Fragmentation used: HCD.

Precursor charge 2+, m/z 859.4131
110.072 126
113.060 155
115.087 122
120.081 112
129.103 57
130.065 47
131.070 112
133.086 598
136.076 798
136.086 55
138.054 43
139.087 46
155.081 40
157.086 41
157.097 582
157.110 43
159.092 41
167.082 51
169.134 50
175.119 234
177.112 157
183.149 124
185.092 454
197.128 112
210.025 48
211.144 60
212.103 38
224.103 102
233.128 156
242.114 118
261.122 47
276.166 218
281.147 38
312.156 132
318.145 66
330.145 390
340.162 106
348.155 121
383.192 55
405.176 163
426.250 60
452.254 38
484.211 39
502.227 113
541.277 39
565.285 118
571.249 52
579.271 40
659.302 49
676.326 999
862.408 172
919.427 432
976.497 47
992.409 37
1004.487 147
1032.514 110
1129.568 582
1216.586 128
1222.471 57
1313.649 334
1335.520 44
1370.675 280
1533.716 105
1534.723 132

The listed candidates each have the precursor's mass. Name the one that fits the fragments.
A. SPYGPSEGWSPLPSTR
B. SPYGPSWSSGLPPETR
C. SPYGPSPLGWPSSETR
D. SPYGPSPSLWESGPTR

C

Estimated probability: 99%
What each peak is:
676.33,y6
136.08,Y immonium
157.10,a2
1129.57,y10
185.09,b2
919.43,y8
330.15,b3-H2O
1313.65,y12
1370.68,y13
175.12,y1
276.17,y2
862.41,y7
405.18,b4
233.13,int. PY-CO
1534.72,y14 isotope
1216.59,y11
183.15,int. PL-CO
348.16,b3
242.11,int. GPS
565.29,y10 2+
502.23,b5
1032.51,y9
1533.72,y14
224.10,int. GPS-H2O
318.15,int. PYG
211.14,int. PL
571.25,b6-H2O
167.08,b2-H2O
659.30,y6-NH3
261.12,int. PY
157.11,y1-H2O
159.09,W immonium
155.08,int. GP
579.27,y5
452.25,int. PSPLG